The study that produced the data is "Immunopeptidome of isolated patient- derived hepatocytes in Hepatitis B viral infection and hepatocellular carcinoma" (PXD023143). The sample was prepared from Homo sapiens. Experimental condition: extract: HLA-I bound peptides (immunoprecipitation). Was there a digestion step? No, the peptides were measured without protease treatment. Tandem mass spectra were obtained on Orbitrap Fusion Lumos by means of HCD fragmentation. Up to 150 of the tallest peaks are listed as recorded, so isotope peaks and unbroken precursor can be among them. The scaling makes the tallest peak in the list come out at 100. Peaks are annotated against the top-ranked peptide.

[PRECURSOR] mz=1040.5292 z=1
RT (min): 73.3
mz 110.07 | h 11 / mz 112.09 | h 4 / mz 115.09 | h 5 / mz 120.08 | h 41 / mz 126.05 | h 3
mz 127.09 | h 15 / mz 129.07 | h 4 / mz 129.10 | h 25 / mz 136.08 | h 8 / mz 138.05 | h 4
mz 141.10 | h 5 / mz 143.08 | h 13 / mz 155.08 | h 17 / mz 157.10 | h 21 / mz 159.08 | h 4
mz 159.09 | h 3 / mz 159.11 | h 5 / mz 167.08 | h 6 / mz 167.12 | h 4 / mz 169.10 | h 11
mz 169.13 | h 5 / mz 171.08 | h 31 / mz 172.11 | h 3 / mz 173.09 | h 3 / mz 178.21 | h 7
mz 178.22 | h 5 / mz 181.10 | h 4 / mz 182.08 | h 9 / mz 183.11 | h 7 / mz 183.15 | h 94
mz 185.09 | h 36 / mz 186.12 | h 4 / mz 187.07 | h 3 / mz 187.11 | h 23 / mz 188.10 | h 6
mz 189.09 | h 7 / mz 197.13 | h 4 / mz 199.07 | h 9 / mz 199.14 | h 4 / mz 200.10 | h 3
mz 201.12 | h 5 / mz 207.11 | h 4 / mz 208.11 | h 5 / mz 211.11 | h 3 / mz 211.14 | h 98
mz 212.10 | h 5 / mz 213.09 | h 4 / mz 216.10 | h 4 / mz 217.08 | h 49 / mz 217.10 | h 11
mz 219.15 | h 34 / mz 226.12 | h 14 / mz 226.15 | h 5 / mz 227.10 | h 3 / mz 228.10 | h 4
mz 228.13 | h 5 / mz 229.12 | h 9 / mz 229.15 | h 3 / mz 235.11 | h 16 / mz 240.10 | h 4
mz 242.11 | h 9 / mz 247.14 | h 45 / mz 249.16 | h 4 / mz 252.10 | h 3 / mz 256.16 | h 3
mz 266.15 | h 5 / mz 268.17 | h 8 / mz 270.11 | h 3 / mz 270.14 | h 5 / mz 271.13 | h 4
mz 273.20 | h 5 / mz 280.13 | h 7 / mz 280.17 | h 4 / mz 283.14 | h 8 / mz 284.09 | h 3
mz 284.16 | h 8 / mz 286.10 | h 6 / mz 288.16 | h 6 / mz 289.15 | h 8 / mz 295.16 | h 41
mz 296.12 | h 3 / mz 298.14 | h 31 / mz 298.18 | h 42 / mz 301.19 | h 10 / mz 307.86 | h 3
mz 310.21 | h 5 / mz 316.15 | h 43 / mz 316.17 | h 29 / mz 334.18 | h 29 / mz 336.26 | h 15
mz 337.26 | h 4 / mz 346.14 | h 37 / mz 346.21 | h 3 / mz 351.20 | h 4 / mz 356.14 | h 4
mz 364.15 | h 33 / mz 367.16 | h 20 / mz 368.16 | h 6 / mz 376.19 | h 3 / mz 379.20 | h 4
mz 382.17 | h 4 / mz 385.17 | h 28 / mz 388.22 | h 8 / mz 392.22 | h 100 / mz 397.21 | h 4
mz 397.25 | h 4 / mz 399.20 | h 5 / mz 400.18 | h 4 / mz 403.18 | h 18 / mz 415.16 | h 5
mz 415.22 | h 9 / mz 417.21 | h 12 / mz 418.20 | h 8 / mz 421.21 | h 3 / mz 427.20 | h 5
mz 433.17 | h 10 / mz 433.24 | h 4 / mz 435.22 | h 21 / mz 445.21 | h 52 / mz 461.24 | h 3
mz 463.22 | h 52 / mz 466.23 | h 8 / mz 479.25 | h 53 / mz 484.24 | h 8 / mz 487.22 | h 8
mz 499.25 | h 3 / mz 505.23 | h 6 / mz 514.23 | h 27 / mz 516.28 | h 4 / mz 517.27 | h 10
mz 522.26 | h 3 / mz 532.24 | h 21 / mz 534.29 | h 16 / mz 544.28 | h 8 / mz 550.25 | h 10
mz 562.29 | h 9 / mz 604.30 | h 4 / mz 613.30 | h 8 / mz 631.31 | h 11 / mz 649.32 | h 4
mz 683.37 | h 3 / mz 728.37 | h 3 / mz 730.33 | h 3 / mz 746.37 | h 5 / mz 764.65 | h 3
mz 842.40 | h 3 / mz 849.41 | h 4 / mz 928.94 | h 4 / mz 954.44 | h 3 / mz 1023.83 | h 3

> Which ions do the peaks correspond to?
y1 (182.08); y2 (295.16); y3 (392.22); y4 (479.25); b2 (247.14); b3 (334.18); b4 (463.22); b5 (562.29); b6 (649.32); b7 (746.37); y4-H2O (461.24); b4-H2O (445.21); b5-H2O (544.28); b6-H2O (631.31); b7-H2O (728.37); a2 (219.15); a4 (435.22); a5 (534.29); internal VSP-H2O (266.15); internal SPL-H2O (280.17); internal VSP (284.16); internal SEV-H2O (298.14); internal SPL (298.18); internal SEV (316.15); internal FSE-H2O (346.14); internal FSE (364.15); internal VSPL (397.25); internal SEVS (403.18); imm F (120.08); imm Y (136.08)

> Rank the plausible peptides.
VFSEVSPLY
Conf.: 99%
Other contenders: none

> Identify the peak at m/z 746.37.
Assignment for m/z 746.37: b7, i.e. the first 7 residues (VFSEVSP), charge 1+.

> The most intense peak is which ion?
That's y3 at m/z 392.22, in other words the last 3 residues (PLY), charge 1+.

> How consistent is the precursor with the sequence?
The theoretical m/z is 1040.5299, which gives an error of -0.7 ppm.